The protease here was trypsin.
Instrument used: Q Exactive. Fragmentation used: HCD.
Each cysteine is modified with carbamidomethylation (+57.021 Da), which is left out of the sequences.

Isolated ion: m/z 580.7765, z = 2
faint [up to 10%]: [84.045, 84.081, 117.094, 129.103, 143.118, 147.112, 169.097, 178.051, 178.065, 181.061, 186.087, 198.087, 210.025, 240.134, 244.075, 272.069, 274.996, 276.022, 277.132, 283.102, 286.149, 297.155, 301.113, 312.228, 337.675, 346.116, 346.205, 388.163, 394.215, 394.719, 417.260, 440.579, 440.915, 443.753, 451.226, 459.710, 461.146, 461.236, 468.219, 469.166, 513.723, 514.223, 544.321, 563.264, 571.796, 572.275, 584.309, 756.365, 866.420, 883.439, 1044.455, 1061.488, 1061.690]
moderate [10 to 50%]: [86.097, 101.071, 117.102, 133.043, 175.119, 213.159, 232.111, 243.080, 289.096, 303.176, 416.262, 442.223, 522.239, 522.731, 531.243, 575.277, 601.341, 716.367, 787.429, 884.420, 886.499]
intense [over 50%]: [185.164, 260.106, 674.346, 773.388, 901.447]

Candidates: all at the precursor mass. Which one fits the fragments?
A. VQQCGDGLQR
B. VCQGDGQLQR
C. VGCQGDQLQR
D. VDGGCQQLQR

Candidate B: VCQGDGQLQR.

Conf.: confident
What each peak is:
* 84.045 = Imm-Q-NH3
* 86.097 = Imm-L/I
* 101.071 = Imm-Q
* 133.043 = Imm-C(cam)
* 175.119 = y1
* 186.087 = int QG
* 232.111 = a2
* 260.106 = b2
* 286.149 = y2-NH3
* 289.096 = int CQ
* 301.113 = int QGD
* 303.176 = y2
* 346.116 = int CQG
* 388.163 = b3
* 416.262 = y3
* 442.223 = y8-H2O 2+
* 451.226 = y8 2+
* 461.146 = int CQGD
* 522.239 = y9-H2O 2+
* 522.731 = y9-NH3 2+
* 531.243 = y9 2+
* 544.321 = y4
* 584.309 = y5-NH3
* 601.341 = y5
* 716.367 = y6
* 756.365 = y7-NH3
* 773.388 = y7
* 883.439 = y8-H2O
* 884.420 = y8-NH3
* 901.447 = y8
* 1044.455 = y9-NH3